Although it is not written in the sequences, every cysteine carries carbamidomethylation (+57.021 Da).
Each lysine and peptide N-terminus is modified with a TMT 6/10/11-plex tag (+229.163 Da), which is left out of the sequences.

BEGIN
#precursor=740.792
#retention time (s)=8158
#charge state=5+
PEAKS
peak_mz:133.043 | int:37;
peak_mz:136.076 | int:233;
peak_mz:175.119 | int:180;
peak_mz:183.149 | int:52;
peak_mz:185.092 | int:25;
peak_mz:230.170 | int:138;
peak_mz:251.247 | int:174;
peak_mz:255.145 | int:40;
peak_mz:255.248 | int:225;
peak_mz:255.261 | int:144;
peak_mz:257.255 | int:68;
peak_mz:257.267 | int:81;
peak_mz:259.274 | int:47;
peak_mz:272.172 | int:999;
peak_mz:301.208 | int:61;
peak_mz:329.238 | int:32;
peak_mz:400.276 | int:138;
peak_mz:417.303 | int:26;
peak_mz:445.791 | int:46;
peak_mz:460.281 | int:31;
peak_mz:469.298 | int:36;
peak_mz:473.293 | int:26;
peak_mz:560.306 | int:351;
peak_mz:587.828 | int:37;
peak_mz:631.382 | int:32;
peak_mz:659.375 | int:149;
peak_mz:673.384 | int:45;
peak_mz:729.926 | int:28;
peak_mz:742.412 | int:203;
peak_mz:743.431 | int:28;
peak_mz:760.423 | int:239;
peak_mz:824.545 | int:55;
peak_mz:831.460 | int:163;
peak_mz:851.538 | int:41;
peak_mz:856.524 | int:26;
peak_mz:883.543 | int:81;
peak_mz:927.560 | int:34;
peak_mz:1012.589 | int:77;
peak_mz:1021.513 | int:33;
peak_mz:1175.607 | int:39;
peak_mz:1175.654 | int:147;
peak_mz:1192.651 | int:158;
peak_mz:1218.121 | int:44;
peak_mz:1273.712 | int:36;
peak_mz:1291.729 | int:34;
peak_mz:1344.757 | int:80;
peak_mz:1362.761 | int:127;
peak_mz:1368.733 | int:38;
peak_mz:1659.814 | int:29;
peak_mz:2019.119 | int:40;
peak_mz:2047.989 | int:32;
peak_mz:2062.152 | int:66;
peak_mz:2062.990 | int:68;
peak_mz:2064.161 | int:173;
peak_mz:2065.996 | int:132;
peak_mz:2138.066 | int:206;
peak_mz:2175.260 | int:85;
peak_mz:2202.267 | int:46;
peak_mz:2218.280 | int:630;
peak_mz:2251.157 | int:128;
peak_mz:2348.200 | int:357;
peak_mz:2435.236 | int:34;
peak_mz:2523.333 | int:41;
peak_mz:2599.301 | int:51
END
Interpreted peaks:
imm C(cam) 133.04
imm Y 136.08
y1 175.12
intact tag 230.17
y2-NH3 255.15
y2 272.17
b1 301.21
b2 400.28
b3 560.31
a4 631.38
b4 659.38
b5-H2O 742.41
b5 760.42
b6 831.46
int. PSLLKD 883.54
Likeliest peptide: AVCVTAYSPLGSGDRPWASPDEPSLLKDPR
Posterior probability: 90%
Elemental formula: C158[13C]8H261N41[15N]2O50S
Theoretical neutral mass: 3698.9132 Da
Matched intensity: 42%
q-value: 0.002
Protein: alcohol dehydrogenase (NADP(+)) (A0A3Q2FT72)
Location: 203-232
Species: Cyprinodon variegatus
Observed mass: 3698.924 Da

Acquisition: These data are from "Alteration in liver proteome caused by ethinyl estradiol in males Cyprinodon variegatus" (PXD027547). Sample: Cyprinodon variegatus. Digestion protease: trypsin. Mass spectrometer used: LTQ Orbitrap Elite.